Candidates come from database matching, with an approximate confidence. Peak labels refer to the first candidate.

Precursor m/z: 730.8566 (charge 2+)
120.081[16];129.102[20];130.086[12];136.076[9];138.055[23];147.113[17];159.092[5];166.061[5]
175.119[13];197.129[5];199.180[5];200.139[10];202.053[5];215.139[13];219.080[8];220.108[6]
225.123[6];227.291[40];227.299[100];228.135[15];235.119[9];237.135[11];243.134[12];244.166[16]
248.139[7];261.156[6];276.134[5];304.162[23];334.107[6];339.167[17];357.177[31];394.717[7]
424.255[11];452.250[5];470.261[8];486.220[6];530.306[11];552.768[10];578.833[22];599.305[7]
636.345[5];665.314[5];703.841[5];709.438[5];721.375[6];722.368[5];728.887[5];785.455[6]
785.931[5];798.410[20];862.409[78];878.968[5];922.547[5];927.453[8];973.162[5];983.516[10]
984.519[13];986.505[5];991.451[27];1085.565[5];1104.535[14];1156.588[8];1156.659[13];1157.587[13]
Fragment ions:
* 175.119 = y1 +R
* 862.409 = y7
* 991.451 = y8 +E
* 1104.535 = y9 +I
* 552.768 = y9^2+
* 243.134 = b2 +EL
* 357.177 = b3 +N
* 470.261 = b4 +I
* 599.305 = b5 +E
* 798.410 = y7-CH4SO
* 927.453 = y8-CH4SO
* 225.123 = b2-H2O
* 339.167 = b3-H2O
* 452.250 = b4-H2O
* 215.139 = a2
Candidate: ELNIEPTDLM[+15.9949]NR
Confidence: 0.90
Theoretical neutral mass: 1459.6977 Da
Precursor mass error: +0.7 ppm
Share of listed intensity explained: 32%
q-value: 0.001
Source protein: cGMP-specific 3',5'-cyclic phosphodiesterase (PDE5A, O76074)
Protein positions: 796-807
Species: Homo sapiens
Residues the ladder does not order: E1-L2, P6-N11
Further peaks fit a co-eluting peptide: AM[+15.9949]DTWLNADPHNVVVLHNK/3 at m/z 730.70, with y1 147.113, b2 219.080, y2 261.156, b3 334.107, y6 709.438, y8 922.547, y10 1156.659

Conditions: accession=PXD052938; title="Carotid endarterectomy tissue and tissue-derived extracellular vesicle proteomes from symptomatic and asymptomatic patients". Sampled organism(s): Homo sapiens. Cleavage enzyme: trypsin. Recorded with HCD fragmentation (instrument: Orbitrap Exploris 480).